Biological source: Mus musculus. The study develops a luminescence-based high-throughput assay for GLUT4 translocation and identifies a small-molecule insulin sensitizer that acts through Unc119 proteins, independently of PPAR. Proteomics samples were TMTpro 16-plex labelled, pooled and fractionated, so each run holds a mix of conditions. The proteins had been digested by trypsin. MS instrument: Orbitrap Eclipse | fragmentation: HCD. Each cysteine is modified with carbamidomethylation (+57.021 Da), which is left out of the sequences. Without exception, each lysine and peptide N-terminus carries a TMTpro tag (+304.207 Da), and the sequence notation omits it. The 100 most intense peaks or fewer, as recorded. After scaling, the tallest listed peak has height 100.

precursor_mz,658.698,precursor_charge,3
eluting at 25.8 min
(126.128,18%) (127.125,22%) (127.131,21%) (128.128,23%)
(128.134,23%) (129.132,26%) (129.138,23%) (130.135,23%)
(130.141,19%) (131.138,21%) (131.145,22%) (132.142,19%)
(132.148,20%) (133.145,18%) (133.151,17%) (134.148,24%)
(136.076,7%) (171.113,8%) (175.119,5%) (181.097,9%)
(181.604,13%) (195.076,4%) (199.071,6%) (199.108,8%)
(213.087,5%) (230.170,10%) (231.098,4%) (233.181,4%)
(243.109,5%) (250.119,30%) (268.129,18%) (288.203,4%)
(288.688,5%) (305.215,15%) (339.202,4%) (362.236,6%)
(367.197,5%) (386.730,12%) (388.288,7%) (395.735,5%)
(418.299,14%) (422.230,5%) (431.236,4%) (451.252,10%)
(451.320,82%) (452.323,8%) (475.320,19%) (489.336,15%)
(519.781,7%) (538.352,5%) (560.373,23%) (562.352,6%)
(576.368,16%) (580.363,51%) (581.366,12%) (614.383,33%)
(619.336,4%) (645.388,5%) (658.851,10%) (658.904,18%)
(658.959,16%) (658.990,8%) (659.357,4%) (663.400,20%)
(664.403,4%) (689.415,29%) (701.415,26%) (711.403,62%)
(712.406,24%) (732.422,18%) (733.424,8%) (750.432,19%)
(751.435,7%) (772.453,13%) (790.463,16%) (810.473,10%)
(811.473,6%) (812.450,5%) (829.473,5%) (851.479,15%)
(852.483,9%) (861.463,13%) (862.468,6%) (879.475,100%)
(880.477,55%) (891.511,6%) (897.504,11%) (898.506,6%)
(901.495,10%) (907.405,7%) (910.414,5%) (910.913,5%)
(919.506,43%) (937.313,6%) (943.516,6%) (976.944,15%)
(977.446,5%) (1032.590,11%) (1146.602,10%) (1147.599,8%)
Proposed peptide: GLTSSEPTSVMEK, 99%
Modifications: only the fixed ones | Chemical formula: C72[13C]14H146N16[15N]4O29S | Monoisotopic mass: 1973.0636 Da | Intensity explained: 65% | Source protein: Collagen alpha-1(XII) chain (Col12a1, Q60847) | Organism: Mus musculus | Observed mass: 1973.072 Da | Order taken from the database: P7-T8
What each peak is: reporter 126.128, reporter 127.125, reporter 127.131, reporter 128.128, reporter 128.134, reporter 129.132, reporter 129.138, reporter 130.135, reporter 130.141, reporter 131.138, reporter 131.145, reporter 132.142, reporter 132.148, reporter 133.145, reporter 133.151, reporter 134.148, internal PT-CO 171.113, internal PT-H2O 181.097, internal PT 199.108, cleaved tag 305.215, b1 362.236, y1 451.320, y1 13C 452.323, b2 475.320, y2-H2O 562.352, b3 576.368, y2 580.363, y2 13C 581.366, b4-H2O 645.388, b4 663.400, b4 13C 664.403, y3 711.403, y3 13C 712.406, b5-H2O 732.422, b5-H2O 13C 733.424, b5 750.432, b5 13C 751.435, y4 810.473, y4 13C 811.473, a6 851.479, a6 13C 852.483, b6-H2O 861.463, b6-H2O 13C 862.468, b6 879.475, b6 13C 880.477, y5 897.504, y5 13C 898.506, b9-H2O 1146.602, b9-H2O 13C 1147.599